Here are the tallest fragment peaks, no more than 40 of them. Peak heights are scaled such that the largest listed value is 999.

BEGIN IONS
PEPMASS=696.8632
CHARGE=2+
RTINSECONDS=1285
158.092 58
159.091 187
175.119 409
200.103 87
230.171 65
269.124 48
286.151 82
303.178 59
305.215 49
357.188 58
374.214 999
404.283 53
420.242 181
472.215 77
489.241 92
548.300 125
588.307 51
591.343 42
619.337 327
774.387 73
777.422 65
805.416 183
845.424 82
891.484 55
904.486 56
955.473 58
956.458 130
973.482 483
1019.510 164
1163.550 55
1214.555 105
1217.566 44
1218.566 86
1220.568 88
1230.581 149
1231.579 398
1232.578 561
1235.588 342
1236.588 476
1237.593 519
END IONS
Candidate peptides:
* [TMTpro]-DQAWVDAQR - almost certain
Mods: a TMTpro tag on the N-terminus
Calculated mass: 1391.7118 Da
Precursor mass error: +0.0 ppm
Order taken from the database: none
Labelled peaks:
* 158.092 = y1-NH3
* 159.091 = Imm-W
* 175.119 = y1
* 200.103 = QA internal
* 286.151 = y2-NH3
* 303.178 = y2
* 305.215 = intact tag
* 357.188 = y3-NH3
* 374.214 = y3
* 420.242 = b1
* 472.215 = y4-NH3
* 489.241 = y4
* 548.300 = b2
* 588.307 = y5
* 591.343 = a3
* 619.337 = b3
* 774.387 = y6
* 777.422 = a4
* 805.416 = b4
* 845.424 = y7
* 904.486 = b5
* 955.473 = y8-H2O
* 956.458 = y8-NH3
* 973.482 = y8
* 1019.510 = b6

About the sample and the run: This one is from Homo sapiens. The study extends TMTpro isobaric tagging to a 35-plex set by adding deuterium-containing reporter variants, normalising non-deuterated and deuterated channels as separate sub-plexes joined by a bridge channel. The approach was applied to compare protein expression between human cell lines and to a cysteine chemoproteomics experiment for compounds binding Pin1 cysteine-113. Protease used: trypsin. The technique used to fragment the peptides was HCD.